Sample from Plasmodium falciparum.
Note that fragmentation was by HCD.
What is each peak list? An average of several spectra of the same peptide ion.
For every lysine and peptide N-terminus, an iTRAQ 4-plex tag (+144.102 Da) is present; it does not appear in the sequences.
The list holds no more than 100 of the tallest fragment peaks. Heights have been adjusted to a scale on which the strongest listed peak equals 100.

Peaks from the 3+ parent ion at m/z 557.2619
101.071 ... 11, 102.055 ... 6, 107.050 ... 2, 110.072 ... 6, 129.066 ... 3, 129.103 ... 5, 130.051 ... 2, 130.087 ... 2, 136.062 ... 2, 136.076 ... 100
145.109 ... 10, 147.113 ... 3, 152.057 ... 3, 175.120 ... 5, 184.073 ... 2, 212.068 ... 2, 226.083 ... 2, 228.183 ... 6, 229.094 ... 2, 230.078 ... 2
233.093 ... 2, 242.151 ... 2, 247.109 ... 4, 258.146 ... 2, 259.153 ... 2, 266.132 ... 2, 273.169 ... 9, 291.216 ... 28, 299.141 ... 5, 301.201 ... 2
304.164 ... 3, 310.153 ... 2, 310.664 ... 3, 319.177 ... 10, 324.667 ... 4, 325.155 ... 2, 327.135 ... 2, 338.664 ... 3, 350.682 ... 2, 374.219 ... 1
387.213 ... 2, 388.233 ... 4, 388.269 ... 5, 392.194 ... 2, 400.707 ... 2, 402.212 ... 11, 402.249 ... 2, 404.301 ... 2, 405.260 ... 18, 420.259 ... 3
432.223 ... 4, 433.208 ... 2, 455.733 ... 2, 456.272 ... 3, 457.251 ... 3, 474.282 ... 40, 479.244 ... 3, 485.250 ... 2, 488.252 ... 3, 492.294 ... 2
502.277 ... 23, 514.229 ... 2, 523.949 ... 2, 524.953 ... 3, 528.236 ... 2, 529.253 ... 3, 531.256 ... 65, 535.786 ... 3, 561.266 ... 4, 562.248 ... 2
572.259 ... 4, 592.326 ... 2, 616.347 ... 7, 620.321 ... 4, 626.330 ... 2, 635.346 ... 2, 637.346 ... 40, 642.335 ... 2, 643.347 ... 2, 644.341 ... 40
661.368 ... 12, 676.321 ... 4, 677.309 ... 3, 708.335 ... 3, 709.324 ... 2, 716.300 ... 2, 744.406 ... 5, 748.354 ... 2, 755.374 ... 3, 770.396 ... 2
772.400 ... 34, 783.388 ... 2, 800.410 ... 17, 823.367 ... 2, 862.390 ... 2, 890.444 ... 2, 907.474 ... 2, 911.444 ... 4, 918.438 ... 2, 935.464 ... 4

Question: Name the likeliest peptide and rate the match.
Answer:
- QEELQYYS[+79.9663]NK - 99%

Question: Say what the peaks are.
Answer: {"immonium Q": 101.07, "immonium E": 102.06, "immonium Y": 136.08, "intact tag": 145.11, "internal LQ": 242.15, "b1": 273.17, "y1": 291.22, "internal YY-CO": 299.14, "y4-H3PO4++": 319.18, "internal YY": 327.14, "a2": 374.22, "y2-NH3": 388.23, "y5-H3PO4++": 400.71, "b2": 402.21, "y2": 405.26, "y3-H3PO4": 474.28, "b3-NH3": 514.23, "b3": 531.26, "y7-H2O++": 561.27, "y3": 572.26, "a4": 616.35, "b4-H2O": 626.33, "y4-H3PO4": 637.35, "b4": 644.34, "a5": 744.41, "b5-NH3": 755.37, "b5": 772.40, "y5-H3PO4": 800.41, "a6": 907.47, "b6-NH3": 918.44, "b6": 935.46}